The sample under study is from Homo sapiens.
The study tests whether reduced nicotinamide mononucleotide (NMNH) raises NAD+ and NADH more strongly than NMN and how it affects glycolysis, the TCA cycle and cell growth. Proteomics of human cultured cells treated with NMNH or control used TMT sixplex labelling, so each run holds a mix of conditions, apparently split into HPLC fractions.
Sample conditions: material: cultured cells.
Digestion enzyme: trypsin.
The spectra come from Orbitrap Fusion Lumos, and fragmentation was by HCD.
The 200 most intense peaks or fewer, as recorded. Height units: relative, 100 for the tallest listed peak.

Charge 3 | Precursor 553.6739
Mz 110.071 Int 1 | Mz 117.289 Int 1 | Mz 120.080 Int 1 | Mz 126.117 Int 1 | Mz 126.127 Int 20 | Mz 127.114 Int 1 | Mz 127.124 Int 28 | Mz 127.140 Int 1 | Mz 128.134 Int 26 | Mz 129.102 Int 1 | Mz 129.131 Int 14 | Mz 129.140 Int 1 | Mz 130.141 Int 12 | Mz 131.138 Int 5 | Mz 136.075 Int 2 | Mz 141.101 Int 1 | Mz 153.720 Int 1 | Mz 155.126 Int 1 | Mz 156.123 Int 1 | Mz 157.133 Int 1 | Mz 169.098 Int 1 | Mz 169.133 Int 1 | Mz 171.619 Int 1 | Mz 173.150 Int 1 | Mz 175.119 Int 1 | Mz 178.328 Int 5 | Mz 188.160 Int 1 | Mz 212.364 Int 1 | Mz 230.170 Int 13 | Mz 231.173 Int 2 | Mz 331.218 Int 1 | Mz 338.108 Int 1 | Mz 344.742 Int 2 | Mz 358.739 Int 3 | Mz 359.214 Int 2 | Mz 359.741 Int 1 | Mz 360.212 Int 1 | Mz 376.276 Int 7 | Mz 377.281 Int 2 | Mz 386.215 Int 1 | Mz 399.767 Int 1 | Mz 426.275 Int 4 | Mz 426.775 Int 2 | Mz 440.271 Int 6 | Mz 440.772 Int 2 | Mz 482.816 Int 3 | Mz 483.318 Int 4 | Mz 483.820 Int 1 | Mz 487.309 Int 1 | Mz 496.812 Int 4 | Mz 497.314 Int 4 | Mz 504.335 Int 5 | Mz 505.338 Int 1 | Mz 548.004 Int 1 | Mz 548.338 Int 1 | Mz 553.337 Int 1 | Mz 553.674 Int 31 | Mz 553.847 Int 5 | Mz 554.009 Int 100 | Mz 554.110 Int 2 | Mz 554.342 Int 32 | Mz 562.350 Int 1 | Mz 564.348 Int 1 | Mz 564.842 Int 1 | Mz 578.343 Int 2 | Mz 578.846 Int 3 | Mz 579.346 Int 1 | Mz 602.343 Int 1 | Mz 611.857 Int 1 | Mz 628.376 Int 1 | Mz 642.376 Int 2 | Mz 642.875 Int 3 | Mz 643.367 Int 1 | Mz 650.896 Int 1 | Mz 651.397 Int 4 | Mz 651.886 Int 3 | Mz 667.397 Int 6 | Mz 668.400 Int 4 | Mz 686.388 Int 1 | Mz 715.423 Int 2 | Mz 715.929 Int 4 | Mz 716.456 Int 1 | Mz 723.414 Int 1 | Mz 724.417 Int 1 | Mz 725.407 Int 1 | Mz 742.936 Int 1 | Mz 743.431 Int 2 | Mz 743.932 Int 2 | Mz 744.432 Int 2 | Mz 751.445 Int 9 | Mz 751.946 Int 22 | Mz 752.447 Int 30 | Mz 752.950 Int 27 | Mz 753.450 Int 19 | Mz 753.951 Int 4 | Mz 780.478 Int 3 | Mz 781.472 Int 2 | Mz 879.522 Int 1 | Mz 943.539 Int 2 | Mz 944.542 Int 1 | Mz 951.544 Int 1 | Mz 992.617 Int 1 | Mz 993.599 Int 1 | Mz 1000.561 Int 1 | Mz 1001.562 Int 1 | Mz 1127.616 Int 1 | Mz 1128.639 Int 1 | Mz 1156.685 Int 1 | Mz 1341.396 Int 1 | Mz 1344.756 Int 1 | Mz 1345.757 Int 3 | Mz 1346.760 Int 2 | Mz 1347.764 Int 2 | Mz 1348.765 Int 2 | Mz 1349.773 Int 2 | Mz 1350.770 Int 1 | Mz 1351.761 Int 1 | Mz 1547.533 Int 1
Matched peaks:
376.28	y1 +K[+229.1629]
504.34	y2 +Q
667.40	y3 +Y
780.48	y4 +L
943.54	y5 +Y
650.90	y6++ +K[+229.1629]
359.21	b1 +[+229.1629]-E
358.74	b2++ +K[+229.1629]
879.52	b3 +Y
440.27	b3++
992.62	b4 +L
496.81	b4++
578.34	b5++ +Y
642.38	b6++ +Q
487.31	y2-NH3
331.22	a1
548.00	prec-NH3+++
553.67	prec+++
136.08	immonium Y
230.17	whole tag
126.12	reporter ion
126.13	reporter ion
127.12	reporter ion
128.13	reporter ion
129.13	reporter ion
129.14	reporter ion
130.14	reporter ion
131.14	reporter ion
231.17	whole tag isotope
377.28	y1 isotope
440.77	b3++ isotope
497.31	b4++ isotope
505.34	y2 isotope
548.34	prec-NH3+++ isotope
578.85	b5++ isotope
579.35	b5++ 2nd isotope
668.40	y3 isotope
944.54	y5 isotope
Best hit: [+229.1629]-EK[+229.1629]YLYQK[+229.1629]
P(correct): 99%
Theoretical neutral mass: 1658.0012 Da | Share of listed intensity explained: 39% | Backbone bonds with an ion: 6 of 6 | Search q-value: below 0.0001 | Source protein: Pescadillo homolog (PES1, O00541) | Location: 544-550 | Order taken from the database: none